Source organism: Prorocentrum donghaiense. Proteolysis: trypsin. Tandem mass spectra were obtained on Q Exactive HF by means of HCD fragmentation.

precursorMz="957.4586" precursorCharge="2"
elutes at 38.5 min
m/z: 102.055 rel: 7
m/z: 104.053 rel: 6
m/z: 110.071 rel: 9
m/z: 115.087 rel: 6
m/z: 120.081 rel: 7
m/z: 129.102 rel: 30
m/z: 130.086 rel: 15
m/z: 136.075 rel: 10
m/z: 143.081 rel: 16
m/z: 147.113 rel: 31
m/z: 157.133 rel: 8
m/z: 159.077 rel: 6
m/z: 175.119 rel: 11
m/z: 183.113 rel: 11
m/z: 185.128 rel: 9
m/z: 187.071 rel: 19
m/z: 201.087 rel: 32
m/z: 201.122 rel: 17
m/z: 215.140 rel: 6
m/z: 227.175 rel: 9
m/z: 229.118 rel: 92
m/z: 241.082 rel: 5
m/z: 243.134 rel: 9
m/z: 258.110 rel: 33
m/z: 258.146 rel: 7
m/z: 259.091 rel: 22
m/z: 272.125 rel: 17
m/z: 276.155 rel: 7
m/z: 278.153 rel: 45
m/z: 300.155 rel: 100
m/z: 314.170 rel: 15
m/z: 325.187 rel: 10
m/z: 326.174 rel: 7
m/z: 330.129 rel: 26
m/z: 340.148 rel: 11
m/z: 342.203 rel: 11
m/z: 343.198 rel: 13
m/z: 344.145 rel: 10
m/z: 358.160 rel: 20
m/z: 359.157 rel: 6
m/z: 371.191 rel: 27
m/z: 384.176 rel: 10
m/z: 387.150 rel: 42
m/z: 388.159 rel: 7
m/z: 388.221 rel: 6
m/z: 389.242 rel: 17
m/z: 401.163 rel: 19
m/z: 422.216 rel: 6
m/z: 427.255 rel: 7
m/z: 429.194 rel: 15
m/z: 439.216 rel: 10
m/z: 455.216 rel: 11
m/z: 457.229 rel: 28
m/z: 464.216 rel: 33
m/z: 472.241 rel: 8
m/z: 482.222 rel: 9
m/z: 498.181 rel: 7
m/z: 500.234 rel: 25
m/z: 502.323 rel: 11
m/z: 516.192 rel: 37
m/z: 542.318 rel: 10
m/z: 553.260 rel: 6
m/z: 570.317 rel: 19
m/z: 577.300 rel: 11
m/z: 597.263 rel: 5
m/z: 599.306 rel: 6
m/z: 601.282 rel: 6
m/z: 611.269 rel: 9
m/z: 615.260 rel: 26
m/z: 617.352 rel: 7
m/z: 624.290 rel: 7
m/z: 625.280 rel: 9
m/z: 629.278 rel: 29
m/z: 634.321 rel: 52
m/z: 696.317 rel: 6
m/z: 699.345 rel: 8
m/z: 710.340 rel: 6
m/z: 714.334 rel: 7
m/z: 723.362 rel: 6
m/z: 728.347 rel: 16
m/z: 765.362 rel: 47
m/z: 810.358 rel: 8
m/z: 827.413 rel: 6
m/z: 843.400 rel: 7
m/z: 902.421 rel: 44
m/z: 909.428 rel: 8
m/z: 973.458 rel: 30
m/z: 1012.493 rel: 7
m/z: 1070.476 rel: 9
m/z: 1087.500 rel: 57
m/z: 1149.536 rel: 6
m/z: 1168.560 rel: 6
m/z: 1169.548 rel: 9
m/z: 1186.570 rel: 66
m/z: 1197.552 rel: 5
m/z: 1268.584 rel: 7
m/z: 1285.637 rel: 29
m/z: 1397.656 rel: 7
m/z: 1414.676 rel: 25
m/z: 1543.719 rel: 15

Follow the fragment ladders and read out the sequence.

The precursor m/z of 957.4586 at charge 2+ translates to a neutral mass of 1912.903 Da.

With water plus a proton (19.018) as the starting point, the y ladder from the C-terminus reads:
y1 147.113: +128.095 = K
y2 278.153: +131.040 = M
y 464.216: +186.063 = a gap, perhaps W, or A + D, or E + G
y 577.300: +113.084 = L/I
y 634.321: +57.021 = G
y 765.362: +131.041 = M
y 902.421: +137.059 = H
y 973.458: +71.037 = A
y 1087.500: +114.042 = N
y 1186.570: +99.070 = V
y 1285.637: +99.067 = V
y 1414.676: +129.039 = E
y 1543.719: +129.043 = E
Going from the last y ion to the whole peptide (MH+): 370.19 = residues not identified by this step

b ladder from the N-terminus, baseline proton = 1.007:
b2 229.118: +228.111 = a gap, perhaps D + L/I, or E + V, or M + P
b3 300.155: +71.037 = A
b4 371.191: +71.036 = A
b5 500.234: +129.043 = E
b6 629.278: +129.044 = E
b7 728.347: +99.069 = V
b8 827.413: +99.066 = V
b10 1012.493: +185.080 = a gap, perhaps A + N, or G + Q

So far the sequence reads <gap 228.111>AAEEVVNAHMGL<gap 186.063>MK, with masses in place of the unread parts. Leu and Ile weigh the same, so both are written L.

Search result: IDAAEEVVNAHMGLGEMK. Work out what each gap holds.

228.111 = ID (calculated 228.111)
186.063 = GE (calculated 186.064)
Whole peptide: calculated 1912.902 Da, measured 1912.903.

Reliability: very high, 99%
Matched peaks:
102.055 immonium E
104.053 immonium M
110.071 immonium H
115.087 internal AA-CO
129.102 y1-H2O
130.086 y1-NH3
143.081 internal AA
147.113 y1
159.077 internal DA-CO
187.071 internal DA
201.087 internal AE
201.122 a2
229.118 b2
241.082 internal EE-H2O
258.110 internal DAA
259.091 internal EE
272.125 internal AAE
278.153 y2
300.155 b3
330.129 internal AEE
340.148 internal EEV-H2O
343.198 a4
358.160 internal EEV
371.191 b4
387.150 internal DAAE
401.163 internal AAEE
422.216 internal VNAH
429.194 internal AEEV
457.229 internal EEVV
464.216 y4
472.241 a5
482.222 b5-H2O
500.234 b5
577.300 y5
601.282 a6
611.269 b6-H2O
629.278 b6
634.321 y6
710.340 b7-H2O
728.347 b7
765.362 y7
827.413 b8
843.400 y16 2+
902.421 y8
973.458 y9
1012.493 b10
1070.476 y10-NH3
1087.500 y10
1168.560 y11-H2O
1169.548 y11-NH3
1186.570 y11
1285.637 y12
1397.656 y13-NH3
1414.676 y13
1543.719 y14